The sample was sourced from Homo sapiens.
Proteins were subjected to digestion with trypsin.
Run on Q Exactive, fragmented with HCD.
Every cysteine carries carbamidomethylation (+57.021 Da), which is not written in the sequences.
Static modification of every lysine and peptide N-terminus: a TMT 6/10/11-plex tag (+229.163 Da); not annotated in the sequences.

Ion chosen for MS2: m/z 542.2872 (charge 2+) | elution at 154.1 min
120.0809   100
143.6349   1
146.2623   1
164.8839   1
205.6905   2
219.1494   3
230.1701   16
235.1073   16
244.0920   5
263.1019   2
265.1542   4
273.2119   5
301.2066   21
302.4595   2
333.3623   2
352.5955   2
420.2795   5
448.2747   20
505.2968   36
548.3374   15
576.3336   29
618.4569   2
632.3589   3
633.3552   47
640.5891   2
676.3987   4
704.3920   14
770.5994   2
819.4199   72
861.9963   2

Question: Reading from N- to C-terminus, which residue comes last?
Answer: The residue is valine (V).

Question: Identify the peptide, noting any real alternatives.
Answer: AFGAGADFV
Certainty: very high

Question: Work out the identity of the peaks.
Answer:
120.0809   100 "immonium F"
143.6349   1 "unassigned"
146.2623   1 "unassigned"
164.8839   1 "unassigned"
205.6905   2 "unassigned"
219.1494   3 "unassigned"
230.1701   16 "cleaved tag"
235.1073   16 "internal DF-CO"
244.0920   5 "internal GAD"
263.1019   2 "internal DF"
265.1542   4 "y2"
273.2119   5 "a1"
301.2066   21 "b1"
302.4595   2 "unassigned"
333.3623   2 "unassigned"
352.5955   2 "unassigned"
420.2795   5 "a2"
448.2747   20 "b2"
505.2968   36 "b3"
548.3374   15 "a4"
576.3336   29 "b4"
618.4569   2 "unassigned"
632.3589   3 "unassigned"
633.3552   47 "b5"
640.5891   2 "unassigned"
676.3987   4 "a6"
704.3920   14 "b6"
770.5994   2 "unassigned"
819.4199   72 "b7"
861.9963   2 "unassigned"